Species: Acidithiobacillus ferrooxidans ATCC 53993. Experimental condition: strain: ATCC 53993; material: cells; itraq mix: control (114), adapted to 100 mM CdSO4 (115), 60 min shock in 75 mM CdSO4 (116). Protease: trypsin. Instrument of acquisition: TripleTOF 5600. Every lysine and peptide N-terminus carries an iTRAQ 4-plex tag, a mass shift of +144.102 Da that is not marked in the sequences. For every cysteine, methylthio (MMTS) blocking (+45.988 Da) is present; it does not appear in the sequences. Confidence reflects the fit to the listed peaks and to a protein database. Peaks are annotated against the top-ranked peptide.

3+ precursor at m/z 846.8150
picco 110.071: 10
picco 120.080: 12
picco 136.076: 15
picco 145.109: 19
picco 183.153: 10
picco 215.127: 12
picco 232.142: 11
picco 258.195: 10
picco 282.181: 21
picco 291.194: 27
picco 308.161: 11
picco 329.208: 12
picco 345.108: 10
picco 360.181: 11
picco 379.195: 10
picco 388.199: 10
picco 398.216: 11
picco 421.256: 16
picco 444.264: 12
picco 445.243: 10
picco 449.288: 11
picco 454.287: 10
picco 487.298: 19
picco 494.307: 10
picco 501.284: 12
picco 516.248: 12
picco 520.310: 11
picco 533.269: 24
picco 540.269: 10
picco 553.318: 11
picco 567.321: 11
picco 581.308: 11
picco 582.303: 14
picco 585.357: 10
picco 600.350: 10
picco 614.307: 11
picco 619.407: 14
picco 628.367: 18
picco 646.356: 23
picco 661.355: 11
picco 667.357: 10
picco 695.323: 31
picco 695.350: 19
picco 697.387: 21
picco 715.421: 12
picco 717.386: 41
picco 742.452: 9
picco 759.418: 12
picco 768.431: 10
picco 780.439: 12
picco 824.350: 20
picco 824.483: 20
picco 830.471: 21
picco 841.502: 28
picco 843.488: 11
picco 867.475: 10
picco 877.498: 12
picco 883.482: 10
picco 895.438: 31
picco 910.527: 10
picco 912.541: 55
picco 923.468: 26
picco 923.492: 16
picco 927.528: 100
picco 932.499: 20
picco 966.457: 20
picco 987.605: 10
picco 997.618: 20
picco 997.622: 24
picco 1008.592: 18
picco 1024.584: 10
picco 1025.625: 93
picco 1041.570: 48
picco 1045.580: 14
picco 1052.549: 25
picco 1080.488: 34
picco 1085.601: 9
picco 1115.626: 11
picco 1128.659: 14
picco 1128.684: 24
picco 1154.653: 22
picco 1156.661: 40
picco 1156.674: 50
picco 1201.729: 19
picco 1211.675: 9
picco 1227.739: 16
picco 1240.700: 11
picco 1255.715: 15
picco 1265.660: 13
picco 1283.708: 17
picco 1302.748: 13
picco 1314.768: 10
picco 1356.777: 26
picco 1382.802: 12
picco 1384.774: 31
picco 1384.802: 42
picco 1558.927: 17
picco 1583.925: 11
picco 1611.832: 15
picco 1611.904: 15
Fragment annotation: cleaved tag 145.109 | y2 232.142 | b1 258.195 | internal-PLA 282.181 | b6++ 421.256 | y5-NH3 516.248 | y5 533.269 | b10++ 628.367 | y6 646.356 | y7 717.386 | b6-NH3 824.483 | y8 830.471 | b6 841.502 | b7 912.541 | y9 927.528 | b8-NH3 1008.592 | b8 1025.625 | y10 1041.570 | b18-NH3++ 1045.580 | y11 1154.653 | b9 1156.661 | a10 1227.739 | b10 1255.715 | y12 1283.708 | a11 1356.777 | b11 1384.774 | b13 1611.904
Peptide candidates:
1. LAQRLDALMVEINPLAITAEGR (very strong)
Precursor error: +4.3 ppm
Explained intensity: 41%
Cleavages seen: 14 of 21
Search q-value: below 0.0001
Source protein: Succinate--CoA ligase [ADP-forming] subunit beta (sucC, B5EMG2)
Precursor neutral mass: 2537.423 Da